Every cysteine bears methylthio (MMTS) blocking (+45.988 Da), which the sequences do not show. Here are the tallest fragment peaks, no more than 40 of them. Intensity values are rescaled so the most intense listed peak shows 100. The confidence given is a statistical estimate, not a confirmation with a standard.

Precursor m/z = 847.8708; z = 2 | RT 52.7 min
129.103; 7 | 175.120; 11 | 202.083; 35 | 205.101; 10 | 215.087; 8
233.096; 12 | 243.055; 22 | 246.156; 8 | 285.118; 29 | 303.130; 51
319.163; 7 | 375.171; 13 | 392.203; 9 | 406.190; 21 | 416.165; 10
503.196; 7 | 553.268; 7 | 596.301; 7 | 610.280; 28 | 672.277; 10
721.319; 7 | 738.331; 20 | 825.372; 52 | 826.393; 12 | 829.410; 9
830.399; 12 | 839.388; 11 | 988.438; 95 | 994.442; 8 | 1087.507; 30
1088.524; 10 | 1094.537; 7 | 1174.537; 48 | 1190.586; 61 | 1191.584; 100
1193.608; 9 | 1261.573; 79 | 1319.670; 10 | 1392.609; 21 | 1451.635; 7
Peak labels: y_1-H2O (129.103); b_2 (202.083); internal TM-CO (205.101); internal TM-H2O (215.087); internal TM (233.096); b_3-H2O (285.118); b_3 (303.130); y_3 (319.163); y_4 (406.190); b_4-H2O (416.165); b_5-H2O (503.196); y_5 (553.268); y_6 (610.280); y_7-NH3 (721.319); y_8 (825.372); y_9 (988.438); y_10 (1087.507); y_11 (1174.537); y_12 (1261.573); y_13 (1392.609)
Match: SNTMSSVYSQGFSGDK (0.99)
Modifications: none
Calculated mass: 1693.7254 Da
Mass error: +1.0 ppm
Bond coverage: 11 of 15
Residues whose order the peaks leave open: S1-N2, S9-Q10, G14-K16

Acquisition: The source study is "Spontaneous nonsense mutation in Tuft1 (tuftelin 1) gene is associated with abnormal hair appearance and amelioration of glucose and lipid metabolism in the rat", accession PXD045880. The sample comes from Rattus norvegicus. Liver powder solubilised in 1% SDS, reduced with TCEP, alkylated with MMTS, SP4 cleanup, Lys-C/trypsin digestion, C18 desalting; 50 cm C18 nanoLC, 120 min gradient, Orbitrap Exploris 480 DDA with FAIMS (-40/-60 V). Peptides were produced with trypsin as the protease. Recorded with HCD fragmentation (instrument: Orbitrap Exploris 480).